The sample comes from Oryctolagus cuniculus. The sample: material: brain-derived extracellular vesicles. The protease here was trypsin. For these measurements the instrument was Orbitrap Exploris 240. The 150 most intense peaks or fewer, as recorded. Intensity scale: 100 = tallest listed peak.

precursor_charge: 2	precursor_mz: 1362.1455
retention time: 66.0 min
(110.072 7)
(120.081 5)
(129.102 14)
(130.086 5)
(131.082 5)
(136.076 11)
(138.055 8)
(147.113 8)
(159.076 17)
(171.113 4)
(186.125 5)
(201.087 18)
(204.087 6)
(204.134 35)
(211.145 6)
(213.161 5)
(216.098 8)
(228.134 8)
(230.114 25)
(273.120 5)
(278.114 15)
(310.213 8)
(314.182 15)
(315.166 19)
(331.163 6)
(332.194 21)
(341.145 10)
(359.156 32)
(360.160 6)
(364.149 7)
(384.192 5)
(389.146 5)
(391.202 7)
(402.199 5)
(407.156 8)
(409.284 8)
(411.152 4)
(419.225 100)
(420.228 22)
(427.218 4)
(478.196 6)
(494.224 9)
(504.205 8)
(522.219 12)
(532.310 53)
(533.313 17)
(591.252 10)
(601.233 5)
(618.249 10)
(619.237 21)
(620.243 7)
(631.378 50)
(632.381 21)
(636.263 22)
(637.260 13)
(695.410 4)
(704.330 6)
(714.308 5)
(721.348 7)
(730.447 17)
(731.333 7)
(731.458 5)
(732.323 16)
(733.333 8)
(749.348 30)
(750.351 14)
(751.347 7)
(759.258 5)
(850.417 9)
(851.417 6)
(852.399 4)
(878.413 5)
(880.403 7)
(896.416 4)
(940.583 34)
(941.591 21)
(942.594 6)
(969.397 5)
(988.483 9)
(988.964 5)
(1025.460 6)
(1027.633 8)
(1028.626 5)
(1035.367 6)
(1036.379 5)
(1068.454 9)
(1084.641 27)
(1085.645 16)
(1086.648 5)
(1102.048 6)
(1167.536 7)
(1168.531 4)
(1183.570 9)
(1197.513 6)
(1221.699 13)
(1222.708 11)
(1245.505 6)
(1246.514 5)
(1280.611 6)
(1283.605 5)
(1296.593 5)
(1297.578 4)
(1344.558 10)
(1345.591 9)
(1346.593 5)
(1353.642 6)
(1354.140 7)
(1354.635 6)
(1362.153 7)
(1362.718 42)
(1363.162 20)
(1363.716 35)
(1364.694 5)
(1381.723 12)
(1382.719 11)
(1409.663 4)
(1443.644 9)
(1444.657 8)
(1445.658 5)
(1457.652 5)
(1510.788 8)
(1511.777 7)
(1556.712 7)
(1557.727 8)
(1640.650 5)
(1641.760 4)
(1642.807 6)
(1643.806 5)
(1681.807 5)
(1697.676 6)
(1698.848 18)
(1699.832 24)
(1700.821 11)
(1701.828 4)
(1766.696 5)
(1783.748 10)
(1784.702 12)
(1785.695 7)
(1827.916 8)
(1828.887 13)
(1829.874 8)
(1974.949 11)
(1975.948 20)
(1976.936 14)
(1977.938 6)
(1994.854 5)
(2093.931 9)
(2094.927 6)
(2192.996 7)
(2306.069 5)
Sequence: SAAEYNIFEGMEC(+57.02)HGSPLVVISQGK
Confidence in the match: 99%
Modified residues: carbamidomethylation on C13
Precursor error: +1.2 ppm
Backbone bonds with an ion: 19 of 24
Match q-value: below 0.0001
Matched peaks: Imm-H (110.07) | Imm-F (120.08) | y1-H2O+ (129.10) | y1-NH3+ (130.09) | a2+ (131.08) | Imm-Y (136.08) | y1+ (147.11) | b2+ (159.08) | y2-H2O+ (186.13) | int(AE) (201.09) | y2+ (204.13) | int(PL) (211.15) | int(LV) (213.16) | int(SQ) (216.10) | int(NI) (228.13) | b3+ (230.11) | int(SQG) (273.12) | int(YN) (278.11) | int(PLV) (310.21) | y3-H2O+ (314.18) | y3-NH3+ (315.17) | a4+ (331.16) | y3+ (332.19) | b4-H2O+ (341.15) | b4+ (359.16) | b4+ isotope (360.16) | int(AEY) (364.15) | int(EYN-H2O) (389.15) | y4-NH3+ (402.20) | int(EYN) (407.16) | int(PLVV) (409.28) | y4+ (419.23) | y4+ isotope (420.23) | int(AEYN) (478.20) | a5+ (494.22) | b5-H2O+ (504.21) | b5+ (522.22) | y5+ (532.31) | y5+ isotope (533.31) | b6-H2O+ (618.25) | b6-NH3+ (619.24) | b6-NH3+ isotope (620.24) | y6+ (631.38) | y6+ isotope (632.38) | b6+ (636.26) | a7+ (721.35) | y7+ (730.45) | b7-H2O+ (731.33) | y7+ isotope (731.46) | b7-NH3+ (732.32) | b7-NH3+ isotope (733.33) | b7+ (749.35) | b7+ isotope (750.35) | b7+ 2nd isotope (751.35) | b8-H2O+ (878.41) | b8+ (896.42) | y9+ (940.58) | y9+ isotope (941.59) | y9+ 2nd isotope (942.59) | b9+ (1025.46) | y11+ (1084.64) | y11+ isotope (1085.65) | y11+ 2nd isotope (1086.65) | y12+ (1221.70) | y12+ isotope (1222.71) | parent-NH3++ (1353.64) | parent-NH3++ isotope (1354.14) | parent-NH3++ 2nd isotope (1354.64) | parent++ (1362.15) | y13-NH3+ (1364.69) | y13+ (1381.72) | y13+ isotope (1382.72) | y16-NH3+ (1681.81) | b16-NH3+ (1766.70) | y18+ (1974.95) | y18+ isotope (1975.95) | y18+ 2nd isotope (1976.94) | y18+ 3rd isotope (1977.94)